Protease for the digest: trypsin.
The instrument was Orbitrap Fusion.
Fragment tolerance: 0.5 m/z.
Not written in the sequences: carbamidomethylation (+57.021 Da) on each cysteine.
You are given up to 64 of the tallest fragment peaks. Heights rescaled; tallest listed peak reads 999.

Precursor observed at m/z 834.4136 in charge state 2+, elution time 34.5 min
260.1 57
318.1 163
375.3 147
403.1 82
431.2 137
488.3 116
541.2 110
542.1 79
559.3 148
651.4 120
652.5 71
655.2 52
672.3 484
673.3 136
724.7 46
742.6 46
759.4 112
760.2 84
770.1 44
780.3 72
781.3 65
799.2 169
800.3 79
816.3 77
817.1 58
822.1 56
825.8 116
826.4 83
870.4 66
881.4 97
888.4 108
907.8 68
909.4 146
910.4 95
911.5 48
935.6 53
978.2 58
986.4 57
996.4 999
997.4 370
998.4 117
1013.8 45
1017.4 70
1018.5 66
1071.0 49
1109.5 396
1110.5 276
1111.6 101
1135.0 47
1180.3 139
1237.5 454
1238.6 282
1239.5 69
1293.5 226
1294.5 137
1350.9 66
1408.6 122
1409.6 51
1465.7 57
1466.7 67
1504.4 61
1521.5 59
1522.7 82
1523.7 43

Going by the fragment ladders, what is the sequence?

Given a precursor m/z of 834.4136 and a charge of 2+, the neutral mass equals 1666.813 Da.

y ions, from the C-terminus, starting at water plus a proton (19.018):
y2 260.1: +241.1 = possibly K/Q + L/I
y3 375.3: +115.2 = D
y4 488.3: +113.0 = L/I
y5 651.4: +163.1 = Y
y6 780.3: +128.9 = E
y7 909.4: +129.1 = E
y8 996.4: +87.0 = S
y9 1109.5: +113.1 = L/I
y10 1237.5: +128.0 = K/Q
y12 1465.7: +228.2 = possibly D + L/I, or E + V, or M + P, or N + N
Mass difference, last y ion to MH+: 202.1 = possibly A + M, or D + S, or T + T

b series from the N-terminal end, starting value H+ (1.007):
b(n) 318.1: +317.1 = possibly M + W
b(n) 431.2: +113.1 = L/I
b(n) 559.3: +128.1 = K/Q
b(n) 672.3: +113.0 = L/I
b(n) 759.4: +87.1 = S
b(n) 888.4: +129.0 = E
b(n) 1017.4: +129.0 = E
b(n) 1293.5: +276.1 = possibly E + F, or E + M(+15.99), or L/I + Y
b(n) 1408.6: +115.1 = D
From the final b ion to the whole peptide (MH+ minus water): 241.2 = possibly K/Q + L/I

From b 318.1, y 1465.7 and the neutral mass: 115.0 = D

So far the sequence reads [gap 202.1]DL(K/Q)LSEEYLD[gap 241.1], with masses in place of the unread parts. Any L could be I.

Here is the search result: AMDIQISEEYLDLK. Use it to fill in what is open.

AM accounts for the 202.1 gap (calc. 202.078).
LK accounts for the 241.1 gap (calc. 241.179).
Whole peptide: calculated 1666.812 Da, measured 1666.813.

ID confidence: near certain, 99%
Fragment assignments: 260.1 y(2); 318.1 b(3); 375.3 y(3); 403.1 a(4); 431.2 b(4); 488.3 y(4); 541.2 b(5)-H2O; 559.3 b(5); 651.4 y(5); 655.2 b(6)-NH3; 672.3 b(6); 673.3 b(6) isotope; 759.4 b(7); 780.3 y(6); 826.4 precursor-NH3^2+; 870.4 b(8)-H2O; 888.4 b(8); 909.4 y(7); 910.4 y(7) isotope; 996.4 y(8); 997.4 y(8) isotope; 1017.4 b(9); 1109.5 y(9); 1110.5 y(9) isotope; 1237.5 y(10); 1238.6 y(10) isotope; 1293.5 b(11); 1294.5 b(11) isotope; 1408.6 b(12); 1409.6 b(12) isotope; 1465.7 y(12)